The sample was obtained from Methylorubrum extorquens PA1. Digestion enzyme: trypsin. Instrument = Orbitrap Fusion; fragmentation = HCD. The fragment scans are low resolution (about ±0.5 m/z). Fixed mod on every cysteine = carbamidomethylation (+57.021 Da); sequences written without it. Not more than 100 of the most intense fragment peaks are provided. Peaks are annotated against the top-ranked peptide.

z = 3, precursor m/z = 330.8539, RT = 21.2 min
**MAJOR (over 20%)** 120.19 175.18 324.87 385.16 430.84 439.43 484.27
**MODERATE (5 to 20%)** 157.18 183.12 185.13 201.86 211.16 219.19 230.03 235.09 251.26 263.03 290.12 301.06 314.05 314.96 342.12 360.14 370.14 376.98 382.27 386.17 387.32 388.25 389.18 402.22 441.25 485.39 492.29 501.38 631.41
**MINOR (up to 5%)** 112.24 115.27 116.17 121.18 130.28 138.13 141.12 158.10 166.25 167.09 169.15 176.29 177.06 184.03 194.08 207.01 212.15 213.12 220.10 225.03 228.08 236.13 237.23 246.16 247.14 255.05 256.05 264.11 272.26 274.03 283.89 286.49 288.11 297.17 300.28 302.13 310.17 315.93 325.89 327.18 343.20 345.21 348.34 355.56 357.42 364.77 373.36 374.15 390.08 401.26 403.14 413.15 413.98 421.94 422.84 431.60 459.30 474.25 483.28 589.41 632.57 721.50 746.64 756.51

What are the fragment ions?
175.18 y1; 402.22 y3; 201.86 y3^2+; 501.38 y4; 251.26 y4^2+; 324.87 y5^2+; 382.27 y6^2+; 439.43 y7^2+; 228.08 b2; 589.41 b5; 385.16 y3-NH3; 484.27 y4-NH3; 120.19 imm. F; 386.17 y3-NH3 iso1; 485.39 y4-NH3 iso1

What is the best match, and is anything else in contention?
LNDFVARR (confidence 99%)